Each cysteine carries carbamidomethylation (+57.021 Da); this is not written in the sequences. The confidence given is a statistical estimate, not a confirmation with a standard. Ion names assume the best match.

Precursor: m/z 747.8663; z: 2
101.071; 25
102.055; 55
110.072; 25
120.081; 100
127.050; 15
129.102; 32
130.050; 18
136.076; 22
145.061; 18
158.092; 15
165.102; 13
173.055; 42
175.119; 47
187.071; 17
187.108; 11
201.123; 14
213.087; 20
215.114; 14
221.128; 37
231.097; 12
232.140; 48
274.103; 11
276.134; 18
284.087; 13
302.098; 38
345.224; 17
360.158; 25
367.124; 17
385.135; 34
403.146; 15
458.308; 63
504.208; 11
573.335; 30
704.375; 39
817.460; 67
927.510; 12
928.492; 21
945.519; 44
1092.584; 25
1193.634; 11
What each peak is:
101.071 → imm(Q)
102.055 → imm(E)
120.081 → imm(F)
145.061 → a2
158.092 → y1-NH3
173.055 → b2
175.119 → y1
187.071 → int. GE
213.087 → int. ET-H2O
215.114 → y2-NH3
231.097 → int. ET
232.140 → y2
274.103 → a3
276.134 → int. FQ
284.087 → b3-H2O
302.098 → b3
345.224 → y3
360.158 → int. LMN[Deamidated]
385.135 → b4-H2O
403.146 → b4
458.308 → y4
573.335 → y5
704.375 → y6
817.460 → y7
928.492 → y8-NH3
945.519 → y8
1092.584 → y9
1193.634 → y10
Likeliest peptide: DGETFQLMN[Deamidated]LLGR
P(correct): 99%
Molecular formula: C64H103N17O22S; Precursor error: -0.3 ppm; Stretches of unproven order: D1-G2

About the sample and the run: The sample derives from Rattus norvegicus. The sample: method: nanoLC-MS/MS, data-dependent acquisition, label-free. Protease: trypsin.